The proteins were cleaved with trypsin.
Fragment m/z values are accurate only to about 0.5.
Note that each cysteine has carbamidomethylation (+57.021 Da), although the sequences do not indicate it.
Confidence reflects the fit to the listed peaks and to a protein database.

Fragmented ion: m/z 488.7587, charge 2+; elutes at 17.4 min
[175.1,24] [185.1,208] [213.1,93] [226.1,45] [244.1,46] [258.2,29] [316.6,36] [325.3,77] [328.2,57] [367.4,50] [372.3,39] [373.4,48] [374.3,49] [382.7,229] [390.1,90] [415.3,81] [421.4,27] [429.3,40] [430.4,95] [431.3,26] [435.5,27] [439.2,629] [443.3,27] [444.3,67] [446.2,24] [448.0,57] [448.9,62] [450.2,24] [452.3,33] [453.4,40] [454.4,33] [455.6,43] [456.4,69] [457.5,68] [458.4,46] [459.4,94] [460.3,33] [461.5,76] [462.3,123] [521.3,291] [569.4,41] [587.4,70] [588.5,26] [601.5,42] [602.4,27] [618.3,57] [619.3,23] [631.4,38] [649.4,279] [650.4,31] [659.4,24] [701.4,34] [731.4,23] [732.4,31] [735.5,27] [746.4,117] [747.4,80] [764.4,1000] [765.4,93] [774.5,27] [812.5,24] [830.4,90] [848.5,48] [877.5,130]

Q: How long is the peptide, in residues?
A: The peptide has 8 residues.

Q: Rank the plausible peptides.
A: VLDKMNEK
Conf.: almost certain, 99%

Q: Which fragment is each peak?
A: 390.1 = y3 | 521.3 = y4 | 649.4 = y5 | 764.4 = y6 | 382.7 = y6++ | 877.5 = y7 | 213.1 = b2 | 328.2 = b3 | 456.4 = b4 | 587.4 = b5 | 701.4 = b6 | 830.4 = b7 | 258.2 = y2-H2O | 372.3 = y3-H2O | 631.4 = y5-H2O | 746.4 = y6-H2O | 430.4 = y7-H2O++ | 569.4 = b5-H2O | 812.5 = b7-H2O | 185.1 = a2 | 439.2 = y7++ or b4-NH3 | 588.5 = b5 13C | 650.4 = y5 13C | 765.4 = y6 13C

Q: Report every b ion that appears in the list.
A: b2, b3, b4, b5, b6 and b7.

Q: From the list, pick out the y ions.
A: y3, y4, y5, y6 and y7.

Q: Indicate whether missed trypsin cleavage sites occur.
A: 1, namely after K4.

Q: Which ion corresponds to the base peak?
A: At m/z 764.4 the ion is y6, which denotes the last 6 residues (DKMNEK), charge 1+.